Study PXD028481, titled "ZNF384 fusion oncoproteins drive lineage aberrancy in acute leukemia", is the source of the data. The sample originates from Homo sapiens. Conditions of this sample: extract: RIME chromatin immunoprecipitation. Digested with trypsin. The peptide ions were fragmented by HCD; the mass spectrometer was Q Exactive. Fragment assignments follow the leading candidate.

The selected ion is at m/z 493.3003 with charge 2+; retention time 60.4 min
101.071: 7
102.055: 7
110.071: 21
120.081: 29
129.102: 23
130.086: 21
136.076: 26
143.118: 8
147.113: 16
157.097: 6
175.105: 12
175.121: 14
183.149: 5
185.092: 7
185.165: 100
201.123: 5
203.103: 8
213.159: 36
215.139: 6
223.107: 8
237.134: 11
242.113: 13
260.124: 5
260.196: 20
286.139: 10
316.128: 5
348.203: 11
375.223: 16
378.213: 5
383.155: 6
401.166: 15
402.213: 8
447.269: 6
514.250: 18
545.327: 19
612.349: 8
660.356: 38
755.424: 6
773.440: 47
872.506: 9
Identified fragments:
147.113: y1
260.196: y2
375.223: y3
545.327: y5
660.356: y6
773.440: y7
872.506: y8
213.159: b2
129.102: y1-H2O
130.086: y1-NH3
755.424: y7-H2O
185.165: a2
286.139: internal LN[+0.9840]G
401.166: internal N[+0.9840]GID
Leading candidate: IVLN[+0.9840]GIDLK
Chance of being right: 0.99
Modified residues: deamidation on N4
Chemical formula: C45H80N10O14
Calculated monoisotopic mass: 984.5855 Da
Error: +0.5 ppm
Share of listed intensity explained: 59%
Protein match: UDP-N-acetylglucosamine--peptide N-acetylglucosaminyltransferase 110 kDa subunit (OGT, O15294)
Neutral mass: 984.586 Da